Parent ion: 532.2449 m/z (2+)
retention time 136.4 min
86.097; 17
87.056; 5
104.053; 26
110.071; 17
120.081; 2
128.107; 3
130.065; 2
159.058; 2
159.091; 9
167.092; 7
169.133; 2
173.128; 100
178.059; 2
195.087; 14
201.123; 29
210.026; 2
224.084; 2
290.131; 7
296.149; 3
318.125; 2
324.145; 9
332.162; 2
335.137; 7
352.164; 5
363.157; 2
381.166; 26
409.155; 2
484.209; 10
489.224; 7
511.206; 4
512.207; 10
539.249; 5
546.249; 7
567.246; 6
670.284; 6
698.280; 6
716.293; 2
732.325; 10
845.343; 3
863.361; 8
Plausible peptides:
* SLMWGHWF - 99%
PTMs: none
Calculated mass: 1062.4746 Da
Error: +0.6 ppm
Bonds covered: 5 of 7
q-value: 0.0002
Interpreted peaks:
173.128: a2+
201.123: b2+
104.053: Imm-M
381.166: WGH internal
86.097: Imm-L/I
110.071: Imm-H
195.087: GH internal
512.207: MWGH internal
732.325: y5+
159.091: Imm-W
324.145: HW internal
863.361: y6+
489.224: y3+
546.249: y4+
290.131: MW-CO internal
167.092: GH-CO internal
567.246: WGHW internal
352.164: y2+
296.149: HW-CO internal
120.081: Imm-F
318.125: MW internal
332.162: b3+

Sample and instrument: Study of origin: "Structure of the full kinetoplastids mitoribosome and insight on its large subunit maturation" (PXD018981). The study covers Leishmania tarentolae and Trypanosoma cruzi cruzi. Proteins were digested with trypsin. Spectra were acquired on Q Exactive.